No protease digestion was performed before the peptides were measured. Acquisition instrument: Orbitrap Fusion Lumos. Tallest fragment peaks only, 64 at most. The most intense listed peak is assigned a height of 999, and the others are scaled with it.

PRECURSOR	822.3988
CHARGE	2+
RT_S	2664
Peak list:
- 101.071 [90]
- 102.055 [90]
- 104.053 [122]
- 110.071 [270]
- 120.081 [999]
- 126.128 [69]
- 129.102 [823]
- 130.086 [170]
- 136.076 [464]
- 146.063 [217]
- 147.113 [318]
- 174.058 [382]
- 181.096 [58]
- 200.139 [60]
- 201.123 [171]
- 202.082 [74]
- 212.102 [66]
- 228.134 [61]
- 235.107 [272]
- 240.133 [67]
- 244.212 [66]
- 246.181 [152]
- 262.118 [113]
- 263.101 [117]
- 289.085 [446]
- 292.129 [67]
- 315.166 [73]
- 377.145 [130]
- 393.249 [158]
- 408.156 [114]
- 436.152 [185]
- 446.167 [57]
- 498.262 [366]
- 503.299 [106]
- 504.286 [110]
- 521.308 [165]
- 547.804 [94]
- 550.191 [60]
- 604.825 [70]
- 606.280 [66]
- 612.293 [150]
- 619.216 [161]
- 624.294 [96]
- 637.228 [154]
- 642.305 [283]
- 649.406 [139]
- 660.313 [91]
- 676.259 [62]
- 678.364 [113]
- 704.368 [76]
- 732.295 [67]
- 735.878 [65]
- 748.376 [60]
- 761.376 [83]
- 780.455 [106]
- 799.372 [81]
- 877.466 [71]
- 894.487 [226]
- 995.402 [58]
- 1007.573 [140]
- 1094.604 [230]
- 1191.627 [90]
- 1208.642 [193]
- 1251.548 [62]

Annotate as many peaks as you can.
mz,ion
101.071,Imm-Q
104.053,Imm-M
120.081,Imm-F
129.102,y1-H2O
130.086,y1-NH3
146.063,a1
147.113,y1
174.058,b1
200.139,internal LN-CO
201.123,internal SL
202.082,internal NS
228.134,internal LN
235.107,internal DF-CO
246.181,y2
262.118,internal FN
263.101,internal DF
289.085,b2
315.166,internal NSL
377.145,internal DFN
393.249,y3
408.156,a3
436.152,b3
503.299,y4-H2O
504.286,y8++
521.308,y4
547.804,y9++
550.191,b4
604.825,y10++
619.216,b5-H2O
637.228,b5
649.406,y5
678.364,y11++
732.295,b6-H2O
735.878,y12++
877.466,y7-NH3
894.487,y7
995.402,b8
1007.573,y8
1094.604,y9
1191.627,y10-NH3
1208.642,y10
1251.548,b10

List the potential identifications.
(ac)-MDFNSLNMKQFVK, 0.99

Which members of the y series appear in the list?
y1, y2, y3, y4, y5, y7, y8, y9, y10, y11 and y12.

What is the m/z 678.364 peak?
m/z 678.364 represents y11++, namely the last 11 residues (FNSLNMKQFVK), charge 2+.

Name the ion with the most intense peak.
Ion Imm-F is the peak at m/z 120.081: the immonium ion of phenylalanine.

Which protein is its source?
Endophilin-B2 isoform X1 (LOC103509012, A0A1S3D262), residues 1 to 13.